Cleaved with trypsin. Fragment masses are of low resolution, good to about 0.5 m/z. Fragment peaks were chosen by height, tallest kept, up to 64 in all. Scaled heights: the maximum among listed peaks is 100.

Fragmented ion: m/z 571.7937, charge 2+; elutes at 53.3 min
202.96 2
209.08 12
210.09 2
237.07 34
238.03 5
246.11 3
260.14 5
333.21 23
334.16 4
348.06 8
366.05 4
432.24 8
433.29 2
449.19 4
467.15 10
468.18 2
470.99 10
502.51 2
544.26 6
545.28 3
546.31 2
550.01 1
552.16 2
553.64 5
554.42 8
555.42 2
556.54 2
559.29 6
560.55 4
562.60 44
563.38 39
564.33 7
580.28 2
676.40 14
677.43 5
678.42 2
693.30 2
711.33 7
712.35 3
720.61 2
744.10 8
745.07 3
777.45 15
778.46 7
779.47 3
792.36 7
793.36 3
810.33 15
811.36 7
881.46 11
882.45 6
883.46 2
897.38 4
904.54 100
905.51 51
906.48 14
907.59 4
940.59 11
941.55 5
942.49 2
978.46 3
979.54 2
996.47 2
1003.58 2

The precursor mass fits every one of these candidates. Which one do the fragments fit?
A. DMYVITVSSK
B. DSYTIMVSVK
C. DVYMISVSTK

The answer is B, DSYTIMVSVK. b and y ions matched in the spectrum: 2 for A, 16 for B and 1 for C.

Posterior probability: 99%
Matched peaks: y2 (246.11); y3 (333.21); y4 (432.24); y6 (676.40); y7 (777.45); y8 (940.59); y8++ (470.99); b2 (202.96); b3 (366.05); b4 (467.15); b5 (580.28); b6 (711.33); b7 (810.33); b8 (897.38); b9 (996.47); b3-H2O (348.06); b4-H2O (449.19); b6-H2O (693.30); b7-H2O (792.36); b9-H2O (978.46); prec-H2O++ (562.60); y4 M+1 (433.29); b4 M+1 (468.18); y6 M+1 (677.43); b6 M+1 (712.35); y7 M+1 (778.46); b7-H2O M+1 (793.36); b7 M+1 (811.36); y8 M+1 (941.55); b9-H2O M+1 (979.54)